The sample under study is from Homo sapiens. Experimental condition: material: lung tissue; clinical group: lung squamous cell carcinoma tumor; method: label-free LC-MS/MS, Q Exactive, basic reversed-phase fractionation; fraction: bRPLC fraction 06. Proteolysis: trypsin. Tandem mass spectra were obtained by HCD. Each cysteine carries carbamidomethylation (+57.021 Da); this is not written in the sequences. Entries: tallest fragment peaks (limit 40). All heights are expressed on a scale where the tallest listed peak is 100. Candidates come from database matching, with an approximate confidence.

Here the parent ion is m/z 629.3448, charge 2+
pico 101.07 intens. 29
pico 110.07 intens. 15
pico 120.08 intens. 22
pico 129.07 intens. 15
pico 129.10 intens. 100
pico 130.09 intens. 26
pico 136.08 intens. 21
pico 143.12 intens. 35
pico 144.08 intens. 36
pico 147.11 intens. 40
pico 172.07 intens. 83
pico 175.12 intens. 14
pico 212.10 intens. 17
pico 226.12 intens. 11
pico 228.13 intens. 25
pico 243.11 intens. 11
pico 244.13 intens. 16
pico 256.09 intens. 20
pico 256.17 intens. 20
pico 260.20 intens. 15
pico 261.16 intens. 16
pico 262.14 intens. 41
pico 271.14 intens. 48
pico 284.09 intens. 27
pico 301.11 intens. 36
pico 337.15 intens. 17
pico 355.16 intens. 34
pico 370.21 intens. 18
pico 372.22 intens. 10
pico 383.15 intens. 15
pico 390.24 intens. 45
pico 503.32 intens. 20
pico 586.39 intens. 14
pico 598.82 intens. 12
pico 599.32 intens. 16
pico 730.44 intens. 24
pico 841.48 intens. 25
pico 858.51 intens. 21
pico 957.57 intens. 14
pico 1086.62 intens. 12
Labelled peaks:
y1 +K: 147.11
y2 +D: 262.14
y3 +K: 390.24
y4 +I: 503.32
y6 +NL: 730.44
y7 +Q: 858.51
y8 +V: 957.57
y9 +E: 1086.62
b1 +[+43.0058]-Q: 172.07
b2 +E: 301.11
y1-H2O: 129.10
y1-NH3: 130.09
y2-H2O: 244.13
y3-H2O: 372.22
y7-NH3: 841.48
b2-NH3: 284.09
b3-NH3: 383.15
a1: 144.08
int. VQ: 228.13
int. QN: 243.11
immonium Q: 101.07
Rank 1: [+43.0058]-QEVQNLIKDK (prob. 0.99)
Modified residues: carbamylation on the N-terminus
Calculated monoisotopic mass: 1256.6725 Da
Precursor mass error: +2.1 ppm
Explained intensity: 63%
Bond coverage: 8 of 9
Neutral mass: 1256.675 Da